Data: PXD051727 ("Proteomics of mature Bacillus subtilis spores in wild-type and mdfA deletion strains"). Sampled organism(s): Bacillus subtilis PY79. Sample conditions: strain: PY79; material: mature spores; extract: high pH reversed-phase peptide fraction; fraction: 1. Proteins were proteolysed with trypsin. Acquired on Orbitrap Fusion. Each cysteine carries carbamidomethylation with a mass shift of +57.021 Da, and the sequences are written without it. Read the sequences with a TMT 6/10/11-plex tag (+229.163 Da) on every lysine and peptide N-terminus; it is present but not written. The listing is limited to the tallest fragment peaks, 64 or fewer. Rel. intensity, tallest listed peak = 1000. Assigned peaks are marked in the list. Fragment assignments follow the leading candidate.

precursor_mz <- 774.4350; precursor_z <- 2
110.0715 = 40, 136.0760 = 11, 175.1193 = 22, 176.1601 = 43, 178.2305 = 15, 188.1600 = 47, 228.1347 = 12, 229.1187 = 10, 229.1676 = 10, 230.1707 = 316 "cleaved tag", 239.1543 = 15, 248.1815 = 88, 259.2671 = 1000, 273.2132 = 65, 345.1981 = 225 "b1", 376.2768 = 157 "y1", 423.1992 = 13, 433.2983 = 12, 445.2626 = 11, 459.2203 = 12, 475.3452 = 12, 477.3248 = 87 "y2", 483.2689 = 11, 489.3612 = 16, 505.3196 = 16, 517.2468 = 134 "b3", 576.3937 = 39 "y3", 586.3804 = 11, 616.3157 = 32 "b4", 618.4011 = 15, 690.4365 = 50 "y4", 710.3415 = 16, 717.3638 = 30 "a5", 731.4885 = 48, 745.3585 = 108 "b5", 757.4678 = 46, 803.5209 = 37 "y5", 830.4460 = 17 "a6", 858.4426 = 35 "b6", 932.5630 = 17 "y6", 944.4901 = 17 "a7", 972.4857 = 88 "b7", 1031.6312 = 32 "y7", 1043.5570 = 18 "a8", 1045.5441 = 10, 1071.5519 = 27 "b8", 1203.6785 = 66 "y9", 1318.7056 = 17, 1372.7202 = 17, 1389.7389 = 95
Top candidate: N(+0.98)GDVELNVTK
Match confidence: almost certain, 99%
Could also be: -
PTMs: deamidation on N1 | Precursor error: -3.5 ppm | Share of listed intensity explained: 47% | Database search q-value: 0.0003 | From protein: Uncharacterized protein YpmS (ypmS, P54179) | Location: 106-115 | Species: Bacillus subtilis | Order not shown by the fragments: G2-D3